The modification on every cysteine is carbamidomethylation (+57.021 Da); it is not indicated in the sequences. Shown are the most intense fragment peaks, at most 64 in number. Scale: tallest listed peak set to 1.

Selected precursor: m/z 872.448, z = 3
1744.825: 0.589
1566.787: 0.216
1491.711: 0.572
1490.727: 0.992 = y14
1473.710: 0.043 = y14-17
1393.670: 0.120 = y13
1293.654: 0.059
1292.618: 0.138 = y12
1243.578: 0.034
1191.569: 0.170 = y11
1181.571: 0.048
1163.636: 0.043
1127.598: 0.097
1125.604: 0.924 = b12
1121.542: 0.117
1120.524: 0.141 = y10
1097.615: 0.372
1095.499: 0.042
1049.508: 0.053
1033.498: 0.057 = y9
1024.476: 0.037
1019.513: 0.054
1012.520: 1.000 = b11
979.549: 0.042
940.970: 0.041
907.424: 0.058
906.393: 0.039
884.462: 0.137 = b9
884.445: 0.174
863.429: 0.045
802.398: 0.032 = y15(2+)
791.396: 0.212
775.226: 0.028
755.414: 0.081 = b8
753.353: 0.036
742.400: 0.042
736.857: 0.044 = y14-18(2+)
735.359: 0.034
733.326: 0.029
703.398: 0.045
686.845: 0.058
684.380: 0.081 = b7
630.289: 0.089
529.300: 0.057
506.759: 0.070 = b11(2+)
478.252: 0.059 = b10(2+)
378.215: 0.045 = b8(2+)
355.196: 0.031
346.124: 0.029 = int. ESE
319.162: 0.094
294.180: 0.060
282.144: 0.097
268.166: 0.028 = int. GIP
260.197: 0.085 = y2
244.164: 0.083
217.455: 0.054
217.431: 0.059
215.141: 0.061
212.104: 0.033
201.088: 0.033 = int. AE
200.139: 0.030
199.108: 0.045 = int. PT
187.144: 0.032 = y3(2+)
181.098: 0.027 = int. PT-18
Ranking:
* RAAVQSAAEAGIPTTASDESEEALLK (99%)
Calculated mass: 2614.3086 Da; Explained intensity: 53%; Source protein: 26S proteasome non-ATPase regulatory subunit 4 (psmd4a, Q6IQC6); Taxon: Danio rerio; Observed mass: 2614.322 Da

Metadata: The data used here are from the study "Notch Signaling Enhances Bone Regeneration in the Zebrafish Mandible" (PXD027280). Species of origin: Danio rerio. Protein digestion was performed with trypsin. The experiment used Q Exactive HF as its mass spectrometer. The peak lists were processed by MaxQuant, which moves fragments of known charge to their 1+ m/z.